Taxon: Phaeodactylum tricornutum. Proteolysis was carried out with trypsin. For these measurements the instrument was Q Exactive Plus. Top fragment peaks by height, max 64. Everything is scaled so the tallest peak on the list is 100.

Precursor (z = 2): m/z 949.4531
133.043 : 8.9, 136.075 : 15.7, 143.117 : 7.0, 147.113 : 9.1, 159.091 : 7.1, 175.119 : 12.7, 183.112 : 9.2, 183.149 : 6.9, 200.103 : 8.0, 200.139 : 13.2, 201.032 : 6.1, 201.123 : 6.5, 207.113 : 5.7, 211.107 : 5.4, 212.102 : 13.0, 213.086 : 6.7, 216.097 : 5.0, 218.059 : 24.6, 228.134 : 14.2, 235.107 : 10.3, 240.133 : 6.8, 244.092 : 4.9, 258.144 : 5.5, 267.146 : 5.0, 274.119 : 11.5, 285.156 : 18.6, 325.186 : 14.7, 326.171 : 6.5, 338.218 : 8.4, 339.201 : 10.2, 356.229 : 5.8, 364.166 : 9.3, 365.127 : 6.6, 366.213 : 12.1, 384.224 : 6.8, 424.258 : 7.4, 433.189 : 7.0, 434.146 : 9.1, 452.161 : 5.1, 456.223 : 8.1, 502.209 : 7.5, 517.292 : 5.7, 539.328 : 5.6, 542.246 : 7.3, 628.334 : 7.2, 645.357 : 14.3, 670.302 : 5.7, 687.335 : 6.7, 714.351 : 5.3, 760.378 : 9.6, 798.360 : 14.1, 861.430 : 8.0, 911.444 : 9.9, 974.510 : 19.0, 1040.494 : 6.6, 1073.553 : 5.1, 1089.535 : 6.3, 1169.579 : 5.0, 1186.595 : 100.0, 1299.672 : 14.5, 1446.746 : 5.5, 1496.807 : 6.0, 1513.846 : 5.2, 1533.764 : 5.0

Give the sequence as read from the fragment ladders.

The precursor appears at m/z 949.4531 with charge 2+; its neutral mass is 1896.892 Da.

y-ion ladder, read starting at the C-terminus, from H2O plus a proton (19.018):
y1 147.113: +128.095 = K
y(n) 517.292: +370.179 = a gap that this step does not resolve
y(n) 645.357: +128.065 = Q
y(n) 760.378: +115.021 = D
y(n) 861.430: +101.052 = T
y(n) 974.510: +113.080 = L/I
y(n) 1089.535: +115.025 = D
y(n) 1186.595: +97.060 = P
y(n) 1299.672: +113.077 = L/I
y(n) 1446.746: +147.074 = F
y(n) 1533.764: +87.018 = S
Step from the last y ion to MH+: 364.13 = a gap that this step does not resolve

b series, N-terminal residue first, counted from a proton (1.007):
b2 218.059: +217.052 = a gap, perhaps C(+57.02) + G
b3 365.127: +147.068 = F
b4 452.161: +87.034 = S

These steps get as far as [217.052 Da]FSFLPDLTDQ[370.179 Da]K, leaving the gaps open. Each L may be isoleucine.

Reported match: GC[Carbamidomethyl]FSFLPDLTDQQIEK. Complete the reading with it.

- GC[Carbamidomethyl]: calculated 217.052, observed 217.052
- QIE: calculated 370.185, observed 370.179
Its calculated mass is 1896.893 Da, and the precursor gives 1896.892.

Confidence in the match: 0.99
Ions assigned:
133.043 → immonium C(cam)
147.113 → y1
207.113 → int. FS-28
213.086 → int. PD
216.097 → int. DQ-28
218.059 → b2
235.107 → int. FS
244.092 → int. DQ
258.144 → y2-18
326.171 → int. LPD
365.127 → b3
434.146 → b4-18
452.161 → b4
517.292 → y4
542.246 → int. PDLTD
628.334 → y5-17
645.357 → y5
670.302 → int. PDLTDQ
760.378 → y6
861.430 → y7
974.510 → y8
1089.535 → y9
1169.579 → y10-17
1186.595 → y10
1299.672 → y11
1446.746 → y12
1533.764 → y13